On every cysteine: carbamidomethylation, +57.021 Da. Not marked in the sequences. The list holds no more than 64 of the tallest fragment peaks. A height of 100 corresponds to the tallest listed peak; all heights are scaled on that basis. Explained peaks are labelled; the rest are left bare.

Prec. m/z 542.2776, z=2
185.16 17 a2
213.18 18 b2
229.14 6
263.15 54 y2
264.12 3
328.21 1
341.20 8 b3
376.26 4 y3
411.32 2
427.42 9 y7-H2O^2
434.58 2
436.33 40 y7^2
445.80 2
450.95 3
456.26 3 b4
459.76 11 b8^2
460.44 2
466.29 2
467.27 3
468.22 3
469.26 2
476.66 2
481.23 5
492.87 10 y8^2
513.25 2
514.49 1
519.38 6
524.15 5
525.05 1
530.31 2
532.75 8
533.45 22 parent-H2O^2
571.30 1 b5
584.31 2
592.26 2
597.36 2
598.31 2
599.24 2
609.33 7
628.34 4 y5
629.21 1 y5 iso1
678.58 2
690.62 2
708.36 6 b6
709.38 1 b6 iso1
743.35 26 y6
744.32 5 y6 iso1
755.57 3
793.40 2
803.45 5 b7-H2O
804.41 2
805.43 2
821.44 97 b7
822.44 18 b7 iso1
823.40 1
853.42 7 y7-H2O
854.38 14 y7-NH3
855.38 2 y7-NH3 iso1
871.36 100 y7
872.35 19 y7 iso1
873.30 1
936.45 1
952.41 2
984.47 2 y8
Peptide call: VIQDDHIPF [99%]
Modified residues: none | Molecular formula: C50H74N12O15 | Theoretical neutral mass: 1082.5397 Da | Precursor error: +0.9 ppm | Bond coverage: 8 of 8 | Source protein: Glutaminyl-peptide cyclotransferase (QPCT, Q16769) | Taxon: Homo sapiens | Neutral mass: 1082.541 Da | Specificity: one end was not made by the enzyme | Order not shown by the fragments: none

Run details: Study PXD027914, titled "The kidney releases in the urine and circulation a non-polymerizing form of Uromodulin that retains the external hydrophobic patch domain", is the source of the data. Source organism: Homo sapiens. Sample conditions: method: Orbitrap Fusion Lumos, chymotrypsin digest, CID. The digestion used chymotrypsin. Peptide fragmentation: CID. The fragment scans are low resolution (about ±0.5 m/z).